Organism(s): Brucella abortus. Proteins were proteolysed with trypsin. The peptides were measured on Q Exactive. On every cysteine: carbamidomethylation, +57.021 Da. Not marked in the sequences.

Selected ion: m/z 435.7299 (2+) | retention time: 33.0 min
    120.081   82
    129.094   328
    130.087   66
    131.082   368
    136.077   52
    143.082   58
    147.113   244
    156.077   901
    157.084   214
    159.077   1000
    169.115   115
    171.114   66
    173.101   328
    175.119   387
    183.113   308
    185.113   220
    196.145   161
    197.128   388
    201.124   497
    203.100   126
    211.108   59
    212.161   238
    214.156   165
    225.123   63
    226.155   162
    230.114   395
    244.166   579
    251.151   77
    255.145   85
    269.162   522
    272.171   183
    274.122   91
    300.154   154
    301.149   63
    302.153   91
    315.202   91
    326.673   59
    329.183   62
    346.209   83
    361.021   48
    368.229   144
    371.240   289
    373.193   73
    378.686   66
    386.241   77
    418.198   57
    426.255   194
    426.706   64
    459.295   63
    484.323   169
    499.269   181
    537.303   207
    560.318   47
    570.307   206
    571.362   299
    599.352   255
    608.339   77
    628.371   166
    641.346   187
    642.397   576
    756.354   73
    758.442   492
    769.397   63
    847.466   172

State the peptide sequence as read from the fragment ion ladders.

With m/z 435.7299 and charge 2+, the precursor has a neutral mass of 869.445 Da.

We read the y series from the C-terminus, starting from water plus a proton (19.018):
y1 156.077: +137.059 = H
y2 269.162: +113.085 = L/I
y3 368.229: +99.067 = V
y4 499.269: +131.040 = M
y5 570.307: +71.038 = A
y6 641.346: +71.039 = A
y 769.397: +128.051 = a gap (could be Q, or A + G, in either order)
Last y ion to whole peptide (MH+): 101.06 = T

Reading from the N-terminal end, the b series starts at a proton (1.007):
b2 159.077: +158.070 = a gap (could be A + S, or G + T, in either order)
b3 230.114: +71.037 = A
b4 301.149: +71.035 = A

From b 159.077, y 769.397 and the neutral mass: 57.01 = G

The match is the peptide TGAAAMVLH. Its calculated mass is 869.443 Da. Note that the steps do not separate L from I.

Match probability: 0.99
Labelled peaks: 156.08: y1 +H | 269.16: y2 +L | 368.23: y3 +V | 499.27: y4 +M | 570.31: y5 +A | 641.35: y6 +A | 769.40: y8 +GA | 159.08: b2 +TG | 230.11: b3 +A | 301.15: b4 +A | 251.15: y2-H2O | 131.08: a2 | 274.12: int. AAM | 302.15: int. AMV | 373.19: int. AAMV